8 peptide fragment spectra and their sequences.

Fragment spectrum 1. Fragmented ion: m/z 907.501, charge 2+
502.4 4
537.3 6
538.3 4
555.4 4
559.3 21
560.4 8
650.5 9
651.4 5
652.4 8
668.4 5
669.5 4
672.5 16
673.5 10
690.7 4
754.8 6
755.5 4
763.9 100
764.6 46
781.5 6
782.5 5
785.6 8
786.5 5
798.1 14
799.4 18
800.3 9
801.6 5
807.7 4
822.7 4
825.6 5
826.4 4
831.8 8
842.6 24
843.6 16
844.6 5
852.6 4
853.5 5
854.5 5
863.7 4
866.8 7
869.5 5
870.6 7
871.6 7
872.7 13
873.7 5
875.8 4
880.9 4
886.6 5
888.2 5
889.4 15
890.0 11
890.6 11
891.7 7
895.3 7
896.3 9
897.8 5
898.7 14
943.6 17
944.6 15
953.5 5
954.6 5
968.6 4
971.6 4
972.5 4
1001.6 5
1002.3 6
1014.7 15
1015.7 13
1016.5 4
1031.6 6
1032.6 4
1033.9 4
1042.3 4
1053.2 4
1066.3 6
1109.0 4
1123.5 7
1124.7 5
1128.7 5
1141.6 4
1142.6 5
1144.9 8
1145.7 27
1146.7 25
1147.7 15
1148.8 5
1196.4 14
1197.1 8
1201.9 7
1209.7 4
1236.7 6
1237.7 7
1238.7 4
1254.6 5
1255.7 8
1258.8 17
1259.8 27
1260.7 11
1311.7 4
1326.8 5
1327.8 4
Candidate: ESAPGIIMATGIIGQNLK via the M+1 peak
Confidence in the match: 90%
Close rivals: none in contention
Mods: none | Molecular formula: C79H137N21O25S | Intensity explained: 40% | Order not shown by the fragments: E1-A3, P4-I6, Q15-K18
Ion assignments:
* 502.4 = y_4
* 537.3 = b_6-18
* 555.4 = b_6
* 559.3 = y_5
* 560.4 = y_5 isotope
* 650.5 = b_7-18
* 651.4 = b_7-18 isotope
* 668.4 = b_7
* 672.5 = y_6
* 763.9 = y_15^2+
* 781.5 = b_8-18
* 785.6 = y_7
* 799.4 = b_8
* 800.3 = b_8 isotope
* 842.6 = y_8
* 843.6 = y_8 isotope
* 870.6 = b_9
* 943.6 = y_9
* 953.5 = b_10-18
* 971.6 = b_10
* 1014.7 = y_10
* 1128.7 = y_11-17
* 1141.6 = b_12
* 1145.7 = y_11
* 1236.7 = b_13-18
* 1258.8 = y_12
* 1311.7 = b_14

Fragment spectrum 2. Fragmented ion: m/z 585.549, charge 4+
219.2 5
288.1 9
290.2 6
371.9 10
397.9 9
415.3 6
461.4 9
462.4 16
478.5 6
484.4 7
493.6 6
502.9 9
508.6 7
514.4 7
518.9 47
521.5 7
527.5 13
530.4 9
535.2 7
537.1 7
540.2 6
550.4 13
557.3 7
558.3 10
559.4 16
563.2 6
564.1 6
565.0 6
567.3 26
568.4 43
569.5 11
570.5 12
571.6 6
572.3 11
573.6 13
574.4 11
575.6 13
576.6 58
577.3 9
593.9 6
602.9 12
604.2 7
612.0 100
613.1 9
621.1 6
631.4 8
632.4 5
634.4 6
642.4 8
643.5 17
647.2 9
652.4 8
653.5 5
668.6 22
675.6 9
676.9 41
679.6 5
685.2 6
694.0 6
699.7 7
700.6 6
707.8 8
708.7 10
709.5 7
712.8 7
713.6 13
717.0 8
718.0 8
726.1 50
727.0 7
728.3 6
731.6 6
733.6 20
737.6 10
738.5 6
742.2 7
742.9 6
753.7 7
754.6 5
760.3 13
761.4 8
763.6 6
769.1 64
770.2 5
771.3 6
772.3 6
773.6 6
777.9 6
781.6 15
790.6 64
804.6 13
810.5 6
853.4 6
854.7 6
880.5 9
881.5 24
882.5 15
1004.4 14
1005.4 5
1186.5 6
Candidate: LSDVDTEEDLSVLEGALQIHR
Confidence in the match: 99%
Close rivals: none in contention
Mods: none | Molecular formula: C99H163N27O38 | Intensity explained: 44% | Order not shown by the fragments: L1-D3, A16-R21
Ion assignments:
* 288.1 = a_3
* 397.9 = y_7^2+
* 415.3 = b_4
* 462.4 = y_8^2+
* 518.9 = y_9^2+
* 527.5 = y_14^3+
* 530.4 = b_5
* 550.4 = b_10-18^2+
* 559.4 = b_10^2+ or y_10-18^2+
* 568.4 = y_10^2+
* 570.5 = y_15^3+
* 602.9 = b_11^2+ or y_11-18^2+
* 612.0 = y_11^2+
* 631.4 = b_6
* 643.5 = b_12-18^2+
* 668.6 = y_12^2+
* 675.6 = y_18^3+
* 708.7 = b_13^2+
* 717.0 = y_13-18^2+
* 726.1 = y_13^2+
* 737.6 = y_6
* 760.3 = b_7
* 761.4 = b_7 isotope
* 781.6 = y_14-18^2+
* 790.6 = y_14^2+
* 1004.4 = b_9
* 1005.4 = b_9 isotope

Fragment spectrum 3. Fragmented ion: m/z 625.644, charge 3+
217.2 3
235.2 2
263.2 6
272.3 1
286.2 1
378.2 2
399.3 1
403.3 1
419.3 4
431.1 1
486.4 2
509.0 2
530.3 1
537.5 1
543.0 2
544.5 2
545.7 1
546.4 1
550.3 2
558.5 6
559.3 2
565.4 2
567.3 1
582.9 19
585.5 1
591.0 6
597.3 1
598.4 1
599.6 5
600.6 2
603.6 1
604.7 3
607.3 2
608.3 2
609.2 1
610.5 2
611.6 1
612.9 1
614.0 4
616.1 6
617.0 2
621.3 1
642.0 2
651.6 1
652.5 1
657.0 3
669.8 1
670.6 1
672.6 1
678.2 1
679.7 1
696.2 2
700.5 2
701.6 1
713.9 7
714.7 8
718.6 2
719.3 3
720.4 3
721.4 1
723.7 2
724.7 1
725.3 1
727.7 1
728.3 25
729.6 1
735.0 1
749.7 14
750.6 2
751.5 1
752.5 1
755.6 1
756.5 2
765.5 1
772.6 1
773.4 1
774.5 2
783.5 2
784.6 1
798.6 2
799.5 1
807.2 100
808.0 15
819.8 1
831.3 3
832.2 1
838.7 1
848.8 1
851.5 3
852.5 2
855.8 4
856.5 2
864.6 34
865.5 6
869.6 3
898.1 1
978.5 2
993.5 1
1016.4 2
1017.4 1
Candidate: FDDANDLLDKYYAIAK
Confidence in the match: 99%
Close rivals: none in contention
Mods: none | Molecular formula: C86H127N19O28 | Intensity explained: 50% | Order not shown by the fragments: D9-K10, Y11-K16
Ion assignments:
* 235.2 = a_2
* 263.2 = b_2
* 378.2 = b_3
* 486.4 = y_8^2+
* 543.0 = y_9^2+
* 599.6 = y_10^2+
* 657.0 = y_11^2+
* 713.9 = y_12^2+
* 728.3 = y_6
* 749.7 = y_13^2+
* 807.2 = y_14^2+
* 864.6 = y_15^2+

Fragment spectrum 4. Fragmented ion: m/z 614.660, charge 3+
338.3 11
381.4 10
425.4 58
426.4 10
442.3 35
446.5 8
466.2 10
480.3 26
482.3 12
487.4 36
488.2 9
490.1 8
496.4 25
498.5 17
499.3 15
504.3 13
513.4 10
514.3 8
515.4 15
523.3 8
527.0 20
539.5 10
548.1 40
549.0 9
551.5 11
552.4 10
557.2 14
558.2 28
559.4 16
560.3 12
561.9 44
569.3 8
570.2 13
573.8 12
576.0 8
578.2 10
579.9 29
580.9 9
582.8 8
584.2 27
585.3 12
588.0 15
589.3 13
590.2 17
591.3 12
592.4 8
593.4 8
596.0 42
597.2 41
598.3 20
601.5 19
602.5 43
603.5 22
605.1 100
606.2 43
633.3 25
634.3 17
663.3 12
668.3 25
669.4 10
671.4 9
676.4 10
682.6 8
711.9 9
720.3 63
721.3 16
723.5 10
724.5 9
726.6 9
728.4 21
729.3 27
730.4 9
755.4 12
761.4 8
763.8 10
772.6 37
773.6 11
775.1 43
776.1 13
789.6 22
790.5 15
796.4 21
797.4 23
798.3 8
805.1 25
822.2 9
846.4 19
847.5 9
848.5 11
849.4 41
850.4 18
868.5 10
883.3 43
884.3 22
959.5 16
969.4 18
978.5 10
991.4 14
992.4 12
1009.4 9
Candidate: VYKGEVIGLYGDNTVSK
Confidence in the match: 99%
Close rivals: none in contention
Mods: none | Molecular formula: C83H132N20O27 | Intensity explained: 25% | Order not shown by the fragments: V1-K3, G4-E5, I7-G8, N13-T14
Ion assignments:
* 442.3 = y_8^2+
* 480.3 = b_9^2+
* 548.1 = y_5
* 549.0 = y_5 isotope
* 561.9 = b_10^2+
* 590.2 = b_11^2+
* 633.3 = y_12^2+
* 663.3 = y_6
* 676.4 = b_6
* 720.3 = y_7
* 721.3 = y_7 isotope
* 726.6 = y_14^2+
* 755.4 = b_14^2+
* 761.4 = a_7
* 805.1 = b_15^2+
* 846.4 = b_8
* 847.5 = b_8 isotope
* 848.5 = b_16^2+
* 883.3 = y_8
* 884.3 = y_8 isotope
* 959.5 = b_9

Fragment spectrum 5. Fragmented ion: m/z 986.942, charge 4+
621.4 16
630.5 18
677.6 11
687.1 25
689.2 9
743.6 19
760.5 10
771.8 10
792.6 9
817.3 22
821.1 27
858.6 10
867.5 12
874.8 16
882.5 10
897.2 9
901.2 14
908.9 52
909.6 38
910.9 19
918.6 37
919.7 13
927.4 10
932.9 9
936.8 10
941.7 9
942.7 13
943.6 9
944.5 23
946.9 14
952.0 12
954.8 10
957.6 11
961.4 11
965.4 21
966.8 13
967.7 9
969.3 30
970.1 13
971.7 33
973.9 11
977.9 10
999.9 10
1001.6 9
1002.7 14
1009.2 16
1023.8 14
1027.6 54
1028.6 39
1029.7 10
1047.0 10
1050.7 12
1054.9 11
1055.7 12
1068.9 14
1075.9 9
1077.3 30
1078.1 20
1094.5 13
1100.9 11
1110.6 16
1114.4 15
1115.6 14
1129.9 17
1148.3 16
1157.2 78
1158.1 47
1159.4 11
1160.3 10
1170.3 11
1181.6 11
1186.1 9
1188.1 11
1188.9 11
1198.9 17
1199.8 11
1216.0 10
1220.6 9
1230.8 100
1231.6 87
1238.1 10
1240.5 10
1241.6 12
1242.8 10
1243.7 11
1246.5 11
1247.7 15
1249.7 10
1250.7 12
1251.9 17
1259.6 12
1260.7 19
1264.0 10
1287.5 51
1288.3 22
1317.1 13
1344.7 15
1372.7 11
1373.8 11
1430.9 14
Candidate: WIHC(cam)FEDVTAIIFC(cam)VAM(ox)SEYDQVLHEDETTNR
Confidence in the match: 90%
Close rivals: none in contention
Mods: carbamidomethylation on C4, carbamidomethylation on C14 and oxidation on M17 | Molecular formula: C172H254N44O57S3 | Intensity explained: 24% | Order not shown by the fragments: W1-A10, A16-M17, S18-V23, H25-R32
Ion assignments:
* 630.5 = b_10^2+
* 918.6 = y_15^2+
* 1001.6 = y_8
* 1027.6 = y_17^2+
* 1055.7 = b_17^2+
* 1077.3 = y_18^2+
* 1114.4 = y_9
* 1157.2 = y_19^2+
* 1230.8 = y_20^2+
* 1259.6 = b_10
* 1287.5 = y_21^2+
* 1372.7 = b_11
* 1373.8 = b_11 isotope

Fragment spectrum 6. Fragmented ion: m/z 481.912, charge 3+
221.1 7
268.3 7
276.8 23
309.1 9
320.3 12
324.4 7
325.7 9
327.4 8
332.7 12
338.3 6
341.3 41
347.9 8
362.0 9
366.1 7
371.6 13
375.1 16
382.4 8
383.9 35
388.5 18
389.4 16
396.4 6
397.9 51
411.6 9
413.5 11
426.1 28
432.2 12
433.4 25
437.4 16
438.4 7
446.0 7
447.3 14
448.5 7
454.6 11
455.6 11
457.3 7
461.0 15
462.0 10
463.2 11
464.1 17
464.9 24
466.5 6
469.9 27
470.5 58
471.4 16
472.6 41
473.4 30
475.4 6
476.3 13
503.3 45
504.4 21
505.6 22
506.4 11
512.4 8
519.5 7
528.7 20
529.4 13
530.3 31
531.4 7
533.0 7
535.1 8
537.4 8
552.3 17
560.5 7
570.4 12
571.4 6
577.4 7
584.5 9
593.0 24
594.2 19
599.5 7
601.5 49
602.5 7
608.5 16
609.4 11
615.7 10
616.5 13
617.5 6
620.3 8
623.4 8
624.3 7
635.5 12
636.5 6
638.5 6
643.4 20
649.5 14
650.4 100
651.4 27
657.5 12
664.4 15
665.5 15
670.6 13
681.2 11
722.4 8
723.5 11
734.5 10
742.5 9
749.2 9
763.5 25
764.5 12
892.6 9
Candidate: NKGHDEIFDQLK
Confidence in the match: 99%
Close rivals: none in contention
Mods: none | Molecular formula: C63H98N18O21 | Intensity explained: 28% | Order not shown by the fragments: N1-K2, G3-H4, D9-L11
Ion assignments:
* 276.8 = b_5^2+
* 341.3 = b_6^2+
* 397.9 = b_7^2+
* 437.4 = b_4
* 503.3 = y_4
* 552.3 = b_5
* 601.5 = y_10^2+
* 649.5 = b_11^2+
* 650.4 = y_5
* 651.4 = y_5 isotope
* 681.2 = b_6
* 763.5 = y_6
* 764.5 = y_6 isotope
* 892.6 = y_7

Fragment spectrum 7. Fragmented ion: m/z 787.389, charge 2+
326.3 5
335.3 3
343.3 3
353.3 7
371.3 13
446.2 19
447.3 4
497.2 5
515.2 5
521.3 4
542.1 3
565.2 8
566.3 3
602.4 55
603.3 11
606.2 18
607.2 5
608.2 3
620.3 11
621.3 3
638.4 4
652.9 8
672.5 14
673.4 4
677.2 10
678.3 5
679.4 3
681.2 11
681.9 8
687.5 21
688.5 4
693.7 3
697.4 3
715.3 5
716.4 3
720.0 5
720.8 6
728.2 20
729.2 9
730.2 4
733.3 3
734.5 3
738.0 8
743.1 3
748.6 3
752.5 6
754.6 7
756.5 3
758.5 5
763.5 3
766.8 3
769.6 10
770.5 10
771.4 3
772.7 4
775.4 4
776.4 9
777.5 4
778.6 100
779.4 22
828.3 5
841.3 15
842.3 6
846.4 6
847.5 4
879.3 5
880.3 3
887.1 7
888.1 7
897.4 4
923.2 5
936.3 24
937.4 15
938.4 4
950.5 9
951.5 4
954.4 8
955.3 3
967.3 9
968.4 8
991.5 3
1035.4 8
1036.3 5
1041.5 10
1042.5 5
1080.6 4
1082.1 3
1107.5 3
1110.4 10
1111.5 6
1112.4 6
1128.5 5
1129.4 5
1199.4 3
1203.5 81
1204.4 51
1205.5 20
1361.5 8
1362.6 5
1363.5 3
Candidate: VLGTPAVC(cam)VAC(cam)PSDK
Confidence in the match: 99%
Close rivals: none in contention
Mods: carbamidomethylation on C8 and carbamidomethylation on C11 | Molecular formula: C66H112N18O22S2 | Intensity explained: 55% | Order not shown by the fragments: P5-A6, P12-K15
Ion assignments:
* 353.3 = b_4-18
* 371.3 = b_4
* 446.2 = y_4
* 447.3 = y_4 isotope
* 521.3 = b_6-18
* 602.4 = y_11^2+
* 606.2 = y_5
* 607.2 = y_5 isotope
* 620.3 = b_7-18
* 621.3 = b_7-18 isotope
* 638.4 = b_7
* 652.9 = y_12^2+
* 677.2 = y_6
* 678.3 = y_6 isotope
* 738.0 = y_14^2+
* 776.4 = y_7
* 777.5 = y_7 isotope
* 778.6 = p-18^2+
* 897.4 = b_9
* 936.3 = y_8
* 937.4 = y_8 isotope
* 950.5 = b_10-18
* 951.5 = b_10-18 isotope
* 1035.4 = y_9
* 1036.3 = y_9 isotope
* 1110.4 = b_11-18
* 1111.5 = b_11-18 isotope
* 1128.5 = b_11
* 1203.5 = y_11
* 1204.4 = y_11 isotope
* 1361.5 = y_13
* 1362.6 = y_13 isotope

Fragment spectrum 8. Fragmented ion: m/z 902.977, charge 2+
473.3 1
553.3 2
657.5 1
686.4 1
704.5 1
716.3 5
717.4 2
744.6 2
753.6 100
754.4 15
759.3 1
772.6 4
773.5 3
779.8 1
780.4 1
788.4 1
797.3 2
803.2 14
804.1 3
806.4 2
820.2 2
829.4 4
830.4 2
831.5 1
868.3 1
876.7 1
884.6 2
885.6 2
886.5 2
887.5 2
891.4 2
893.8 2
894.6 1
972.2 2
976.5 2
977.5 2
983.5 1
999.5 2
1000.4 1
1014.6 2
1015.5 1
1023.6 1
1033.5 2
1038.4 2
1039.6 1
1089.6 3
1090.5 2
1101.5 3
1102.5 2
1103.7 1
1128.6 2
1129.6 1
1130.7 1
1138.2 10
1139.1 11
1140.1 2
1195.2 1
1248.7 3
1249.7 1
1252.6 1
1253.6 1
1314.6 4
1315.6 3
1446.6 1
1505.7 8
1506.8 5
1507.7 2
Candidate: VTVPC(cam)FSLEDALNVIK
Confidence in the match: 99%
Close rivals: none in contention
Mods: carbamidomethylation on C5 | Molecular formula: C81H133N19O25S | Intensity explained: 53% | Order not shown by the fragments: V1-T2, P4-C5, S7-E9, D10-K16
Ion assignments:
* 753.6 = y_13^2+
* 772.6 = y_7
* 803.2 = y_14^2+
* 1101.5 = y_10
* 1102.5 = y_10 isotope
* 1248.7 = y_11
* 1249.7 = y_11 isotope
* 1314.6 = b_12-18
* 1315.6 = b_12-18 isotope
* 1505.7 = y_13
* 1506.8 = y_13 isotope

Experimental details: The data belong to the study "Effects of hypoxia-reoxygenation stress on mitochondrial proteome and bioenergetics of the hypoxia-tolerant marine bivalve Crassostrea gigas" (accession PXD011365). Sampled organism(s): Magallana gigas. Protease for the digest: trypsin. Fragment m/z values are accurate only to about 0.5.